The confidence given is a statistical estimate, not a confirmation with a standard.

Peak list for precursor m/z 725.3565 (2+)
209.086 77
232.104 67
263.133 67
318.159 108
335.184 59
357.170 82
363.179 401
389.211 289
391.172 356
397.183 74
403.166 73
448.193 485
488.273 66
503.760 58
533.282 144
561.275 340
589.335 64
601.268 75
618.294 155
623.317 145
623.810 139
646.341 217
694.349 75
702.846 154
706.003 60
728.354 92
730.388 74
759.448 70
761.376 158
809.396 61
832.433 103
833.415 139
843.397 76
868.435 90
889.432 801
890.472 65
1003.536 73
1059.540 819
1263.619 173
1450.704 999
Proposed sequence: [+57.0215]-FWGLGADGTVGANK
Est. probability: 0.90
Explained peaks: 357.17 -> internal LGAD; 363.18 -> a2+; 389.21 -> y4+; 391.17 -> b2+; 448.19 -> b3+; 488.27 -> y5+; 533.28 -> a4+; 561.28 -> b4+; 589.34 -> y6+; 618.29 -> b5+; 623.32 -> y13++; 646.34 -> y7+; 761.38 -> y8+; 889.43 -> y10+; 1059.54 -> y12+

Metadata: The proteins were cleaved with trypsin.